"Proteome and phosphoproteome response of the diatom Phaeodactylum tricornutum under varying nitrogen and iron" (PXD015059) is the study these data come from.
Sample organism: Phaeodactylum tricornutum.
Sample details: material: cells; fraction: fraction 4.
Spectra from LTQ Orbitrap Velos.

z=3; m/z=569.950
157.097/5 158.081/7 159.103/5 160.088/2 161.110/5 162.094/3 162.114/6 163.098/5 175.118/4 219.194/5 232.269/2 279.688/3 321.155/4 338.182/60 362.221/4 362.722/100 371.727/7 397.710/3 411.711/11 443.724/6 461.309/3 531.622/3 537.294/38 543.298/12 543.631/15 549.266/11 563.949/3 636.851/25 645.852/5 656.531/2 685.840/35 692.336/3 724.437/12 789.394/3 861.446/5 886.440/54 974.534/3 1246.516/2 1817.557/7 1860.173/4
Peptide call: [iTRAQ8plex]-RPPS[Phospho]PPPAADYR (prob. 0.99)
Modified residues: an iTRAQ 8-plex tag on the N-terminus and phosphorylation on S4 | Backbone bonds with an ion: 7 of 11 | Residues the ladder does not order: P3-S4, P7-D10
Labelled peaks: 362.722 is b4-H3PO4²⁺, 338.182 is y2, 886.440 is y8, 537.294 is prec-H3PO4³⁺, 685.840 is b10²⁺, 636.851 is b10-H3PO4²⁺, 724.437 is b4-H3PO4, 411.711 is b4²⁺, 549.266 is int. PPPAAD, 443.724 is y8²⁺, 175.118 is y1, 321.155 is y2-NH3, 692.336 is y6, 789.394 is y7, 563.949 is prec-H2O³⁺, 461.309 is b1, 279.688 is b2²⁺